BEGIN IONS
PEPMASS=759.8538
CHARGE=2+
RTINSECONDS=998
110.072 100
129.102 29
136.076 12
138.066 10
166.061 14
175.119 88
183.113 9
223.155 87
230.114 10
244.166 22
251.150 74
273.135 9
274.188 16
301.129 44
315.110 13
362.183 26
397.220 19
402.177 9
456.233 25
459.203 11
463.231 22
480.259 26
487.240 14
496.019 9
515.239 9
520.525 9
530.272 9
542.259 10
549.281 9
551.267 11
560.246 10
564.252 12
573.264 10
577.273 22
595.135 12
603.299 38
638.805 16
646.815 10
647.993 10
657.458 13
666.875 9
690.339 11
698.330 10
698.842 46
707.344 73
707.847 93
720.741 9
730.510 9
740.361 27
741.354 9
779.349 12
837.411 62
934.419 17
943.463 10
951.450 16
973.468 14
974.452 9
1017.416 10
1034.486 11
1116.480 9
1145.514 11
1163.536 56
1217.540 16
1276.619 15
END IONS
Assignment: HLEM[+57.0215]NPHFGSHR
Certainty: favoured
Observed mass: 1517.693 Da
Matched peaks: 110.072: Imm-H, 175.119: y1, 223.155: a2, 251.150: b2, 362.183: b3-H2O, 456.233: y4, 603.299: y5, 740.361: y6, 779.349: b6, 837.411: y7, 934.419: y8-NH3, 951.450: y8

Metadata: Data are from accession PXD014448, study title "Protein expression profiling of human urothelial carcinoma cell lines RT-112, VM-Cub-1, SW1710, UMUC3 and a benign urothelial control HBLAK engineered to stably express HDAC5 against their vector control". organism=Homo sapiens. Sample conditions: strain: HBLAK; material: cultured cells; genotype: empty vector control; health: benign urothelial; medium: CnT-Prime epithelial culture medium. Proteolytic enzyme: trypsin. Measured on Q Exactive (HCD).